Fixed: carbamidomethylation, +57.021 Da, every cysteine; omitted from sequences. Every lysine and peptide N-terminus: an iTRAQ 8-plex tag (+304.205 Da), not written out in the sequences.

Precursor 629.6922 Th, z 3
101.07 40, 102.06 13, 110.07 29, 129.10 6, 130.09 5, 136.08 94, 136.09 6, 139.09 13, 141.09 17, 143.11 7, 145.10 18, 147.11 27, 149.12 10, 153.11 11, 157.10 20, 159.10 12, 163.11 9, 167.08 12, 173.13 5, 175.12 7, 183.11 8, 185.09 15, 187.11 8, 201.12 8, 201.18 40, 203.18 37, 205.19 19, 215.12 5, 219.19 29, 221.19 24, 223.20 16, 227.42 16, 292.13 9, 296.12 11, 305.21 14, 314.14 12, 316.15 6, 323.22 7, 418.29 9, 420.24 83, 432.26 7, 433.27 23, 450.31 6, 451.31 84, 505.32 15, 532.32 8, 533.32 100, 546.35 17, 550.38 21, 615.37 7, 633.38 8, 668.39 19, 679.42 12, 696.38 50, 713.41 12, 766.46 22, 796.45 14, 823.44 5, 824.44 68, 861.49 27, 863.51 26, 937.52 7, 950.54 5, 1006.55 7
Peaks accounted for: Imm-Q (101.07); Imm-E (102.06); Imm-Y (136.08); int SP-28 (157.10); int SP-18 (167.08); int LS-28 (173.13); int LS-18 (183.11); int SP (185.09); int LS (201.12); int YQ (292.13); intact tag (305.21); int SEV (316.15); b1 (420.24); y5(2+) (432.26); y1 (451.31); a2 (505.32); y7(2+) (532.32); b2 (533.32); y2 (550.38); a3 (668.39); y3 (679.42); b3 (696.38); y4 (766.46); a4 (796.45); b4 (824.44); y5 (863.51); b5 (937.52); y6 (950.54); b6-18 (1006.55)
Proposed peptide: DLYQLSPSEVK
Chance of being right: 99%
Mods: only the fixed ones
Error: -3.3 ppm
Share of listed intensity explained: 61%
Backbone bonds with an ion: 10 of 10
Measured neutral mass: 1886.055 Da
Residues whose order the peaks leave open: none

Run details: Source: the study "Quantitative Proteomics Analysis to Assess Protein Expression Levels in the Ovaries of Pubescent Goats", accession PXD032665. Organism of origin: Capra hircus. The sample: strain: Anhui white goat; material: ovary; itraq mix: prepubertal and pubertal ovaries. Proteins were cut into peptides with trypsin. For these measurements the instrument was Q Exactive HF.